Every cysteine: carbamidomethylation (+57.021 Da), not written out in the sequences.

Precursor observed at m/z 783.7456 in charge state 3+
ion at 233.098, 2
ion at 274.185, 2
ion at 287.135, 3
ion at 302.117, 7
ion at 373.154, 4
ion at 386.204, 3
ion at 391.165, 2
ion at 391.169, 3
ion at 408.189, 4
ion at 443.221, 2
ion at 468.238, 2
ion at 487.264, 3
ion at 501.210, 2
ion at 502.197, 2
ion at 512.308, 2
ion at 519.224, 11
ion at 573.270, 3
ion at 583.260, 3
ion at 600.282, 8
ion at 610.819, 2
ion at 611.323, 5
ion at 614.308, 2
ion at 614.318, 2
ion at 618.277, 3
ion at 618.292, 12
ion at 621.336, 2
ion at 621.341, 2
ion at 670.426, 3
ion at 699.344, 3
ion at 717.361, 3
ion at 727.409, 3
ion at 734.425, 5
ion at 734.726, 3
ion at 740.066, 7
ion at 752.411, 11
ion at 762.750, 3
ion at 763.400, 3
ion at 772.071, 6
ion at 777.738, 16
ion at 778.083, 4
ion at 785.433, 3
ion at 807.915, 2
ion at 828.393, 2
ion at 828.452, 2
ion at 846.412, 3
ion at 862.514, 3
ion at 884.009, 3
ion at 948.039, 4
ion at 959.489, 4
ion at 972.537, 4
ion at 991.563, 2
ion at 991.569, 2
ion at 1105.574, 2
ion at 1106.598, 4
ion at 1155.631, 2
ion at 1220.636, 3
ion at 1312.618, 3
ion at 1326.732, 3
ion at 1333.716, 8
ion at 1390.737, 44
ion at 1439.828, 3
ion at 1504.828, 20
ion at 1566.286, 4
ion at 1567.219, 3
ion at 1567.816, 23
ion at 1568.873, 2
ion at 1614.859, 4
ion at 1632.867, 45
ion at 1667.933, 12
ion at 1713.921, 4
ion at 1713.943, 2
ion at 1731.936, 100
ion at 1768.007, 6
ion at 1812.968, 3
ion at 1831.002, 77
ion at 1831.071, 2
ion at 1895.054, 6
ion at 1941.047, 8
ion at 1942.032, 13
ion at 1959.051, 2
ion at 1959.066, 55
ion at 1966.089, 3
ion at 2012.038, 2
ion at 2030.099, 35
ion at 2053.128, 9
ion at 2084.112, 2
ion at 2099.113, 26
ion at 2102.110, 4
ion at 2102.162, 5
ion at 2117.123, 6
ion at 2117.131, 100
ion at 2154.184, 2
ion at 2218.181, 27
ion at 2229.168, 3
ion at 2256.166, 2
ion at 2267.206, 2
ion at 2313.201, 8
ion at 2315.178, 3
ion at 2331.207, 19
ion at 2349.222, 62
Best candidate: MTSAQVVELGLNDEKIM[Oxidation]SLVR
Assignment confidence: 0.99
Modifications: oxidation on M17
Elemental formula: C99H173N27O34S2
Monoisotopic mass: 2348.2080 Da
Precursor mass error: +3.0 ppm
Share of listed intensity explained: 74%
Bond coverage: 17 of 20
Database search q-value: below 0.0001
From protein: Lipoprotein (D1632_13195, A0A3M7L8L6)
Observed mass: 2348.215 Da
Ion assignments: b2 (233.10) | y2 (274.19) | internal-SAQ (287.14) | b3-H2O (302.12) | b4-H2O (373.15) | internal-SAQV (386.20) | b4 (391.17) | b5-H2O (501.21) | b5-NH3 (502.20) | b5 (519.22) | b6-H2O (600.28) | y10++ (610.82) | b6 (618.29) | y5 (621.34) | y6-CH4SO (670.43) | b7-H2O (699.34) | b7 (717.36) | y6 (734.43) | y20+++ (740.07) | y13++ (752.41) | precursor-H2O+++ (777.74) | b8-H2O (828.39) | b8 (846.41) | y7 (862.51) | b9 (959.49) | y8 (991.56) | y9 (1106.60) | y10 (1220.64) | y12-CH4SO (1326.73) | y11 (1333.72) | y12 (1390.74) | y13-CH4SO (1439.83) | y14-CH4SO (1568.87) | y14-H2O (1614.86) | y14 (1632.87) | y15-CH4SO (1667.93) | y15-H2O (1713.92) | y15 (1731.94) | y16 (1831.00) | y17-CH4SO (1895.05) | y17-H2O (1941.05) | y17-NH3 (1942.03) | y17 (1959.05) | y18-CH4SO (1966.09) | b19-CH4SO (2012.04) | y18 (2030.10) | y19-CH4SO (2053.13) | y19-H2O (2099.11) | y19 (2117.13) | y20-CH4SO (2154.18) | y20 (2218.18) | precursor (2349.22)

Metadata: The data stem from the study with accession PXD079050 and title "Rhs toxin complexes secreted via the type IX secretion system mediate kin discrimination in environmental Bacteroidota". The biological source of the sample is Chryseobacterium nematophagum. Recorded for this sample: material: culture supernatant (secreted proteins); genotype: wild type; time: overnight culture; extract: TCA precipitation. Enzyme used for proteolysis: trypsin. Source instrument: timsTOF HT.